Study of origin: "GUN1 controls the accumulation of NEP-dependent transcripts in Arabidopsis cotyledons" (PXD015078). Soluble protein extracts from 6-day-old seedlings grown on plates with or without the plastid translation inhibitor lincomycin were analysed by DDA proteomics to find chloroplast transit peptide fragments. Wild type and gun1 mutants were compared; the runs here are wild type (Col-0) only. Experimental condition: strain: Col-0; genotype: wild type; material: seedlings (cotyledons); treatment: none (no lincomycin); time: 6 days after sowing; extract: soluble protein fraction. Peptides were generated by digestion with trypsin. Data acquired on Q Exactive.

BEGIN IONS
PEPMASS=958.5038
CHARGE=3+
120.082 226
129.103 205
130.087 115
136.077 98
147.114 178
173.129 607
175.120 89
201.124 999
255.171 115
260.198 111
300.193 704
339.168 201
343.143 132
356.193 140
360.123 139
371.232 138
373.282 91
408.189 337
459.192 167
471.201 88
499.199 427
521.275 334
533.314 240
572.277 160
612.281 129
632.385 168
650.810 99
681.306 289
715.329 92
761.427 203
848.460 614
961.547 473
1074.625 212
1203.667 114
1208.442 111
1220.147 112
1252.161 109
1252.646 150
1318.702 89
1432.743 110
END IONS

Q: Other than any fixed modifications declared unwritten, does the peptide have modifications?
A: Yes, the peptide carries oxidation on M6 and carbamidomethylation on C22.

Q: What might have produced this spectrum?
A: SLVAPM(ox)DVLKEELNDELLSEVC(cam)LIK (99%)

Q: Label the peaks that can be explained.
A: 201.124: b2; 300.193: b3; 848.460: y7; 173.129: a2; 961.547: y8; 533.314: y4; 1074.625: y9; 129.103: y1-H2O; 761.427: y6; 147.114: y1; 632.385: y5; 459.192: internal PM(ox)DV; 572.277: internal PM(ox)DVL; 360.123: internal PM(ox)D; 371.232: b4; 130.087: y1-NH3; 1203.667: y10; 1220.147: y21-CH4SO++; 260.198: y2; 1432.743: y12; 1252.161: y21++; 373.282: y3; 1318.702: y11

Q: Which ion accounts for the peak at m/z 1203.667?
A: m/z 1203.667, ion y10, the last 10 residues (ELLSEVCLIK), charge 1+.

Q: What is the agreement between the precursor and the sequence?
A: theoretical_mz=958.5011; error=+2.9 ppm.